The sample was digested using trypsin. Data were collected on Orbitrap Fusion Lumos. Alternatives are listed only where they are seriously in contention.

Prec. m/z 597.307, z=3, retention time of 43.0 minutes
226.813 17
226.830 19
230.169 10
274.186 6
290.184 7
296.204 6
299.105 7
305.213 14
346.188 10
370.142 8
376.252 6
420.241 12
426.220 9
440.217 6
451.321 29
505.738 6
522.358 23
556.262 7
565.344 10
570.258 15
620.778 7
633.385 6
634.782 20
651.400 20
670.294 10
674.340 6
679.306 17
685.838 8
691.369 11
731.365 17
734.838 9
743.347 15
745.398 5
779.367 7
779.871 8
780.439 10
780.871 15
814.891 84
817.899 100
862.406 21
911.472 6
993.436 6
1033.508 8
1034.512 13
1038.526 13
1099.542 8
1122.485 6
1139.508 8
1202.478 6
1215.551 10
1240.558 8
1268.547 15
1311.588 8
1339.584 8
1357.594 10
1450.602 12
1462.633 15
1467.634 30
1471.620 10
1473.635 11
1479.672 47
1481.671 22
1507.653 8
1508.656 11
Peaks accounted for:
whole tag 305.21
b(3)++ 346.19
b(1) 420.24
b(5)++ 440.22
y(1) 451.32
b(6)++ 505.74
y(2) 522.36
b(7)++ 570.26
y(3)-H2O 633.39
b(8)++ 634.78
y(3) 651.40
b(9)++ 670.29
b(3)-NH3 674.34
y(9)++ 685.84
b(3) 691.37
b(4)-NH3 731.37
y(4) 780.44
b(5)-NH3 862.41
y(5) 911.47
b(6)-NH3 993.44
y(7) 1099.54
b(7)-NH3 1122.49
b(7) 1139.51
a(8) 1240.56
b(8) 1268.55
a(9) 1311.59
b(9) 1339.58
Ranked matches:
  (tmtpro)-DRN(deam)GMMEEAK(tmtpro) (0.99)
Elemental formula: C61[13C]14H126N16[15N]4O25S2
Monoisotopic mass: 1788.8996 Da
Intensity explained: 34%
Bonds covered: 7 of 9
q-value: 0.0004
Order not fixed by the main ion series: R2-N3, G4-M5